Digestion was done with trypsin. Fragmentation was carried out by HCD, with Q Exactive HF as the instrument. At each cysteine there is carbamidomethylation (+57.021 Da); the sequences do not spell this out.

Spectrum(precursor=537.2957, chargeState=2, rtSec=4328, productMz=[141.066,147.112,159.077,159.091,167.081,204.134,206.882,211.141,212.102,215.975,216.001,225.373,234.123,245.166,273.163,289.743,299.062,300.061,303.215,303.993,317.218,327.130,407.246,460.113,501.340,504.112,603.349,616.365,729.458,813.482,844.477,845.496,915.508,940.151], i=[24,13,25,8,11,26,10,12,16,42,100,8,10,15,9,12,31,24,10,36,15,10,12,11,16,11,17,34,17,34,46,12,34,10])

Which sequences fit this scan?
GTADLDALLGK (confidence 99%)

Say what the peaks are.
b2-H2O	141.066
y1	147.112
b2	159.077
y2	204.134
b3-H2O	212.102
y3	317.218
b4-H2O	327.130
y5	501.340
y6	616.365
y7	729.458
y8	844.477
y9	915.508

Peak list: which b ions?
b2.

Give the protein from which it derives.
Aminoacyl tRNA synthase complex-interacting multifunctional protein 2 isoform X1 (aimp2, A0A8M9PXA5), residues 68 to 78.

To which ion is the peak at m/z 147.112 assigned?
m/z 147.112 is labelled y1, which refers to the last residue (K), charge 1+.